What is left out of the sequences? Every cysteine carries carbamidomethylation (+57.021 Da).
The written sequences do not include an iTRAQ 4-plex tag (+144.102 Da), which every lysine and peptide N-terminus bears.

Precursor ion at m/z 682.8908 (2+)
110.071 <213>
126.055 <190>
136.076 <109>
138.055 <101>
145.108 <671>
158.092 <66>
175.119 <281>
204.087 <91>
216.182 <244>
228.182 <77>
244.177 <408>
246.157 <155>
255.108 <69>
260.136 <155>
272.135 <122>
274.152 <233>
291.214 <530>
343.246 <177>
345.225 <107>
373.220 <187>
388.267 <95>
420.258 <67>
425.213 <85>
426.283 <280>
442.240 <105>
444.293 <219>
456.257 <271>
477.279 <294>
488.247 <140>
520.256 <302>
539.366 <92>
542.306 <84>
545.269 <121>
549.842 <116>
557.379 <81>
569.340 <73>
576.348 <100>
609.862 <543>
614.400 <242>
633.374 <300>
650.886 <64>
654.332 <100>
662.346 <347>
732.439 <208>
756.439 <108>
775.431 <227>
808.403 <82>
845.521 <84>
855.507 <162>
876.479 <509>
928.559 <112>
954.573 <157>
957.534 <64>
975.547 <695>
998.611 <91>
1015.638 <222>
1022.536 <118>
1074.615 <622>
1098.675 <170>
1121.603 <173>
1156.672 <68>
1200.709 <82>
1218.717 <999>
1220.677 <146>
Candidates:
#1 EVM(ox)IVGVGEK, very strong, 99%
PTMs: oxidation on M3
Formula: C54[13C]6H105N13[15N]2O18S
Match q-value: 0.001
Source protein: ATP synthase F(1) complex subunit gamma, mitochondrial (Atp5f1c, Q91VR2)
Position in protein: 127-136
Assignments:
110.071 <213> <unassigned>
126.055 <190> <unassigned>
136.076 <109> <unassigned>
138.055 <101> <unassigned>
145.108 <671> <whole tag>
158.092 <66> <unassigned>
175.119 <281> <unassigned>
204.087 <91> <unassigned>
216.182 <244> <unassigned>
228.182 <77> <unassigned>
244.177 <408> <unassigned>
246.157 <155> <a1>
255.108 <69> <unassigned>
260.136 <155> <unassigned>
272.135 <122> <unassigned>
274.152 <233> <b1>
291.214 <530> <y1>
343.246 <177> <unassigned>
345.225 <107> <a2>
373.220 <187> <b2>
388.267 <95> <unassigned>
420.258 <67> <y2>
425.213 <85> <unassigned>
426.283 <280> <unassigned>
442.240 <105> <unassigned>
444.293 <219> <unassigned>
456.257 <271> <b3-CH4SO>
477.279 <294> <y3>
488.247 <140> <unassigned>
520.256 <302> <b3>
539.366 <92> <unassigned>
542.306 <84> <unassigned>
545.269 <121> <unassigned>
549.842 <116> <unassigned>
557.379 <81> <unassigned>
569.340 <73> <b4-CH4SO>
576.348 <100> <y4>
609.862 <543> <unassigned>
614.400 <242> <unassigned>
633.374 <300> <y5>
650.886 <64> <precursor-CH4SO(2+)>
654.332 <100> <unassigned>
662.346 <347> <unassigned>
732.439 <208> <y6>
756.439 <108> <unassigned>
775.431 <227> <unassigned>
808.403 <82> <unassigned>
845.521 <84> <y7>
855.507 <162> <unassigned>
876.479 <509> <unassigned>
928.559 <112> <y8-CH4SO>
954.573 <157> <unassigned>
957.534 <64> <unassigned>
975.547 <695> <unassigned>
998.611 <91> <unassigned>
1015.638 <222> <unassigned>
1022.536 <118> <unassigned>
1074.615 <622> <unassigned>
1098.675 <170> <unassigned>
1121.603 <173> <unassigned>
1156.672 <68> <unassigned>
1200.709 <82> <unassigned>
1218.717 <999> <unassigned>
1220.677 <146> <unassigned>

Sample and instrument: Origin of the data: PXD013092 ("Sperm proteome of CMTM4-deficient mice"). The origin of the sample is Mus musculus. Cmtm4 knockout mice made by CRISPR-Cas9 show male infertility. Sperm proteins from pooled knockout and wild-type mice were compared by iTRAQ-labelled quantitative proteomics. The sample: material: sperm; itraq mix: Cmtm4 knockout and wild type. Enzymatic digestion was performed using trypsin. The peptides were measured on Q Exactive.